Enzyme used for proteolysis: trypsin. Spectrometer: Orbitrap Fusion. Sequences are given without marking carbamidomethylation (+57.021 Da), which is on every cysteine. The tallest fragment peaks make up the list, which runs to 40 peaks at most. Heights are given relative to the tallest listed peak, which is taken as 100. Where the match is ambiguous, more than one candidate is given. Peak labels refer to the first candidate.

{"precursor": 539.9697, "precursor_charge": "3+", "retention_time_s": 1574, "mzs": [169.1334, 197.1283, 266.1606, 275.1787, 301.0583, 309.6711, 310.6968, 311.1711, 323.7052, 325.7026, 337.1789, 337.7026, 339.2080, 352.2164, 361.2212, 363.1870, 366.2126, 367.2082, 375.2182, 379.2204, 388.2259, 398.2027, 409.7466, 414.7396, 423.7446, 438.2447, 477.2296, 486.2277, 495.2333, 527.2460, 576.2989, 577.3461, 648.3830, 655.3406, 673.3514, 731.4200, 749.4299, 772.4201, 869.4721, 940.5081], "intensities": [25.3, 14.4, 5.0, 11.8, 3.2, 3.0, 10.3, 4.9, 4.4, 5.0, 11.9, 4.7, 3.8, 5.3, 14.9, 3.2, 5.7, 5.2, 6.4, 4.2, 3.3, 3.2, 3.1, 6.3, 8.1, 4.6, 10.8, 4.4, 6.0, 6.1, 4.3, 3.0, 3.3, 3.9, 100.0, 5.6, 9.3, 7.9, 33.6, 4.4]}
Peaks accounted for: {"363.1870": "y3", "477.2296": "y4", "576.2989": "y5", "673.3514": "y6", "337.1789": "y6(2+)", "772.4201": "y7", "869.4721": "y8", "940.5081": "y9", "266.1606": "b2", "367.2082": "b3", "577.3461": "b5", "749.4299": "b7", "375.2182": "b7(2+)", "423.7446": "b8(2+)", "655.3406": "y6-H2O", "731.4200": "b7-H2O", "366.2126": "b7-H2O(2+)", "414.7396": "b8-H2O(2+)", "169.1334": "int. PV-CO", "197.1283": "int. PV", "311.1711": "int. PVN", "398.2027": "int. PVNS", "527.2460": "int. PVNSE"}
Possible sequences:
* HKTPITAPVPVNSEK (confidence 99%)
Modifications: none
Theoretical neutral mass: 1616.8886 Da
Error: -0.8 ppm
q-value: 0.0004